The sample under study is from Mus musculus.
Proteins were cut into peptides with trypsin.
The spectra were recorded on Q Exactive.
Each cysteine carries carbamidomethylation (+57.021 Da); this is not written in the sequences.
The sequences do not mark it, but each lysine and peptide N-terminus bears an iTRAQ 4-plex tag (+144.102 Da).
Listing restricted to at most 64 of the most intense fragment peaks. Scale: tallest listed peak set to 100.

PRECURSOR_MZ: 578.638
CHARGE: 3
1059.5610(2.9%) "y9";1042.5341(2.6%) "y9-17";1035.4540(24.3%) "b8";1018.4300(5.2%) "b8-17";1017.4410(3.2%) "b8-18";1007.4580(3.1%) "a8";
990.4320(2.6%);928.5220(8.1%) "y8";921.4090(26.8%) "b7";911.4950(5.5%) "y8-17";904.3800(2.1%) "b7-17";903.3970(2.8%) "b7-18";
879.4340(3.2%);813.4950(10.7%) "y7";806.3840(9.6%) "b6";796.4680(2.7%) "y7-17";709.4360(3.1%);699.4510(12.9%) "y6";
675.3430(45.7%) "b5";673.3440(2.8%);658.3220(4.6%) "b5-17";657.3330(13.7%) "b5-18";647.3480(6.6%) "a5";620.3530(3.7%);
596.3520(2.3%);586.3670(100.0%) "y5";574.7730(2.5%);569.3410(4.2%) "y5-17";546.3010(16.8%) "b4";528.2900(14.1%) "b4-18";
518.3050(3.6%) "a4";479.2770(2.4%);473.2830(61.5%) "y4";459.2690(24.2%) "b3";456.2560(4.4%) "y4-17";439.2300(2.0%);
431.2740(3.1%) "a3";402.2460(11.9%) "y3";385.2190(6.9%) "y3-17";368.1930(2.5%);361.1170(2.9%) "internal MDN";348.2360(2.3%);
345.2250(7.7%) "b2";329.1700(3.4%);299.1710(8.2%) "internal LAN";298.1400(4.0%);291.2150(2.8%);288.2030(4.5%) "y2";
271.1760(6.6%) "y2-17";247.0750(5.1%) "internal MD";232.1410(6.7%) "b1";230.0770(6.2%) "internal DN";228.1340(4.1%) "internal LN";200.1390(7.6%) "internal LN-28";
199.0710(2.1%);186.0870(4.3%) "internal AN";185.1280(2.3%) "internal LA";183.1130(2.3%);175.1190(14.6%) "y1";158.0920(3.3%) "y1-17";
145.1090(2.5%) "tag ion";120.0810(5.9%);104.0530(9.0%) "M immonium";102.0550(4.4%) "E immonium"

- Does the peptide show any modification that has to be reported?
  No, none to report.

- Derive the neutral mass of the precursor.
  With 1.00728 as the proton mass, (m/z − 1.00728) × 3 = 1732.892 Da.

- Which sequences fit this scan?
  SLNSEMDNILANLR
How sure: confident, 99%
Other candidates: n/a

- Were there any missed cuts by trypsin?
  No site was missed.